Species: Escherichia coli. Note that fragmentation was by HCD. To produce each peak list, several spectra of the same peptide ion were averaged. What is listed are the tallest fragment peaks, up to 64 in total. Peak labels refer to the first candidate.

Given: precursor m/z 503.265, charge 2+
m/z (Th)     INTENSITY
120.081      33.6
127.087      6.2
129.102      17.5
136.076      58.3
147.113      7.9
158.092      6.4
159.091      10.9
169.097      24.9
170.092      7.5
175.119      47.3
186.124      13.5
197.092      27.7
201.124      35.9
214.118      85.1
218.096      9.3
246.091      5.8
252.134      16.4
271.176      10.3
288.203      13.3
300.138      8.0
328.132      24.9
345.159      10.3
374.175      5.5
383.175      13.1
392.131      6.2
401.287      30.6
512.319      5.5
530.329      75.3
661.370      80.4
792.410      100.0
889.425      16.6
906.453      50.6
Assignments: 175.119: y1 +R | 288.203: y2 +I | 401.287: y3 +L | 530.329: y4 +E | 661.370: y5 +M | 792.410: y6 +M | 906.453: y7 +N | 214.118: b2 +VN | 345.159: b3 +M | 158.092: y1-NH3 | 271.176: y2-NH3 | 512.319: y4-H2O | 889.425: y7-NH3 | 197.092: b2-NH3 | 328.132: b3-NH3 | 186.124: a2 | 218.096: int. NM-CO | 246.091: int. NM | 374.175: int. MEL | 392.131: int. MME
Match: VNMMELIR
P(correct): 99%
Intensity explained: 72% | Protein's organism: Escherichia coli